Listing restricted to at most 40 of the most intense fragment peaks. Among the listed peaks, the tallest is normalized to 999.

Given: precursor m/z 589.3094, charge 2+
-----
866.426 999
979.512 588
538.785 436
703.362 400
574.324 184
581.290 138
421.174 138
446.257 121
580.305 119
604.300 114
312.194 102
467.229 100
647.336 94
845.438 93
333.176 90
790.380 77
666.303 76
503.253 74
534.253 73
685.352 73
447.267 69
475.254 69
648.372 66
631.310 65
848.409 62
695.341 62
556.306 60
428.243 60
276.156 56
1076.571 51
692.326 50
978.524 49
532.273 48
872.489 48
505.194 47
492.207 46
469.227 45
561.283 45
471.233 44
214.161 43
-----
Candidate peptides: {"TPIYEQLGEK": "99%"}
Calculated mass: 1176.6027 Da
Mass error: +1.4 ppm
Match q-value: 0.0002
Precursor neutral mass: 1176.604 Da
Termini: one end was not made by the enzyme
Residues the ladder does not order: E9-K10
Fragment assignments:
- 866.426: y7+
- 979.512: y8+
- 538.785: y9++
- 703.362: y6+
- 574.324: y5+
- 421.174: internal YEQ
- 446.257: y4+
- 580.305: precursor-H2O++
- 604.300: b5+
- 312.194: b3+
- 845.438: b7+
- 333.176: y3+
- 503.253: internal PIYE
- 534.253: internal IYEQ
- 685.352: y6-H2O+
- 475.254: b4+
- 631.310: internal PIYEQ
- 848.409: y7-H2O+
- 556.306: y5-H2O+
- 428.243: y4-H2O+
- 276.156: y2+
- 1076.571: y9+

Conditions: The sample was obtained from Adineta vaga. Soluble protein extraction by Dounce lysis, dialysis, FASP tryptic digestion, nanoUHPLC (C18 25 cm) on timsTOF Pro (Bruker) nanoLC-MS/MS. Sample conditions: material: whole animal soluble protein extract. Proteins were proteolysed with trypsin. MS instrument: timsTOF Pro.